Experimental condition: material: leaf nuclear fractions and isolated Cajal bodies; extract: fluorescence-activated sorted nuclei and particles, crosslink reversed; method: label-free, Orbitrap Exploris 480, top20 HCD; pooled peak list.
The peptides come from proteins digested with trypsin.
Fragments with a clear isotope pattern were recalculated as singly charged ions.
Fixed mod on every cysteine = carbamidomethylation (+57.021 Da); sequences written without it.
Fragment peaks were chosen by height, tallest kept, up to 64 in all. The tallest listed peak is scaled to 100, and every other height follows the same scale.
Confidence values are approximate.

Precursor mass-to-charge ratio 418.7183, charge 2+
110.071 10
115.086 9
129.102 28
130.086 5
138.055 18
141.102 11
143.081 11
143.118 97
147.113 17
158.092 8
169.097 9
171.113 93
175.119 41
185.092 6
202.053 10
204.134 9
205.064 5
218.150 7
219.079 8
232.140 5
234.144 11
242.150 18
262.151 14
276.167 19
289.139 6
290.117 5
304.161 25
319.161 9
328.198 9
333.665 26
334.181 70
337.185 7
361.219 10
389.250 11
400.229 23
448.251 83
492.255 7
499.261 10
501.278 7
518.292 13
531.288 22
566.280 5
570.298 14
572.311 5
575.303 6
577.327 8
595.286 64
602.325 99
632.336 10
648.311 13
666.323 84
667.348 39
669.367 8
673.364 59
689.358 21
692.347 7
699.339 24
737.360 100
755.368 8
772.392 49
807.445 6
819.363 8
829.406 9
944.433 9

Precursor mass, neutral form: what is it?
That works out to 835.422 Da: (m/z − 1.00728) × 2.

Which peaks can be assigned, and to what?
175.119 y_1 +R
262.151 y_2 +S
361.219 y_3 +V
448.251 y_4 +S
595.286 y_5 +M[Oxidation]
666.323 y_6 +A
333.665 y_6²⁺
737.360 y_7 +A
171.113 b_2 +VA
242.150 b_3 +A
158.092 y_1-NH3
531.288 y_5-CH4SO
289.139 y_5-H2O²⁺
602.325 y_6-CH4SO
648.311 y_6-H2O
673.364 y_7-CH4SO
143.118 a_2
115.086 internal AA-CO
143.081 internal AA
219.079 internal AM[Oxidation]
290.117 internal AAM[Oxidation]

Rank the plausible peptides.
  VAAM[Oxidation]SVSR, 99%

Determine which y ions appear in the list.
y1, y2, y3, y4, y5, y6 and y7.